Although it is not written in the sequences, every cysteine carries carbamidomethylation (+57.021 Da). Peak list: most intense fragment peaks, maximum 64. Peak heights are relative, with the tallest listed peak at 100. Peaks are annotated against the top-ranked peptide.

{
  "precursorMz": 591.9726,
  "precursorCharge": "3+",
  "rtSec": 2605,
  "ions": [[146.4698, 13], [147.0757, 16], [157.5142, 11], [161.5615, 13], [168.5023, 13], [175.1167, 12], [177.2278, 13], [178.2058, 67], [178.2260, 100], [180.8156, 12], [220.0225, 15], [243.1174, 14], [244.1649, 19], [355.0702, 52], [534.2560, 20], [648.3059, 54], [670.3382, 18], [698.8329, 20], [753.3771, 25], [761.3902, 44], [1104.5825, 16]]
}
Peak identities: 175.1167 y1, 534.2560 y5, 648.3059 y6, 761.3902 y7, 1104.5825 y9, 670.3382 b6, 753.3771 b7-H2O
Matches:
1. HQSVAFTK(+114.04)LNNASSR (90%)
Mods: a diglycine remnant of ubiquitin on K8
Molecular formula: C74H120N26O25
Calculated mass: 1772.8918 Da
Precursor error: +2.4 ppm
Explained intensity: 33%
Bonds covered: 5 of 14
Protein: Kinesin-like protein KIF20B (KIF20B, Q96Q89)
Residues: 336-350
Taxon: Homo sapiens
Measured neutral mass: 1772.896 Da
Stretches of unproven order: H1-F6, T7-K8, N11-S14

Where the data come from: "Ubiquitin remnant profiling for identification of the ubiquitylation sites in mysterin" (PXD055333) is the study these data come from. Source species: Homo sapiens. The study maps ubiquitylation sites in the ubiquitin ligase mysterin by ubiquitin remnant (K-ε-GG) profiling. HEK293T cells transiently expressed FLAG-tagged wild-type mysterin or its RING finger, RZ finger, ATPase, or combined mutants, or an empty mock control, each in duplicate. The sample: strain: HEK293T; material: cells; genotype: mysterin wild type overexpression; extract: K-ε-GG ubiquitin remnant peptide enrichment. The proteins were cleaved with trypsin. Acquired on Orbitrap Fusion Lumos with HCD.